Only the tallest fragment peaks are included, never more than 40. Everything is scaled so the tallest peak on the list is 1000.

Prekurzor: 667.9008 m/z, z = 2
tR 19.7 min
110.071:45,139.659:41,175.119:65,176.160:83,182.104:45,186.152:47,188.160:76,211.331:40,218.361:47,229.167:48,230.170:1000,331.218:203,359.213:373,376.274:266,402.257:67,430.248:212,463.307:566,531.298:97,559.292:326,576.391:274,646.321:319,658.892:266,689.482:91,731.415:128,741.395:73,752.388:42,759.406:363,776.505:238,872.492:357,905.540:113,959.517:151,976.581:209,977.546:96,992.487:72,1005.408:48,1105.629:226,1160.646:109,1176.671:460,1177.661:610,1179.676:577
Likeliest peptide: [+229.1629]-EAESLISK[+229.1629]
Estimated confidence: 99%
PTMs: a TMT 6/10/11-plex tag on the N-terminus and a TMT 6/10/11-plex tag on K8
Molecular formula: C53[13C]8H105N11[15N]2O19
Precursor error: +0.9 ppm
Bond coverage: 7 of 7
Organism: Gallus gallus
Neutral mass: 1333.787 Da
Residues the ladder does not order: none
Matched peaks: whole tag = 230.170, a1 = 331.218, b1 = 359.213, y1 = 376.274, a2 = 402.257, b2 = 430.248, y2 = 463.307, a3 = 531.298, b3 = 559.292, y3 = 576.391, b4 = 646.321, p-H2O^2 = 658.892, y4 = 689.482, a5 = 731.415, b5-H2O = 741.395, b5 = 759.406, y5 = 776.505, b6 = 872.492, y6 = 905.540, b7 = 959.517, y7 = 976.581

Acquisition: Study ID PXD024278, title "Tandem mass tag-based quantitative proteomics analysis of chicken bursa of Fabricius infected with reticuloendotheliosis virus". The sample was prepared from Gallus gallus. The study examines how reticuloendotheliosis virus infection changes the proteome of the chicken bursa of Fabricius over time. Uninfected control chickens were compared with chickens 7, 14, 21 and 28 days after intraperitoneal infection, three chickens per group, using TMT labelling with all groups pooled in each multiplexed set. Conditions of this sample: strain: specific-pathogen-free chicken; material: bursa of Fabricius; fraction: 8. Proteolytic enzyme: trypsin. Run on Q Exactive Plus, fragmented with HCD.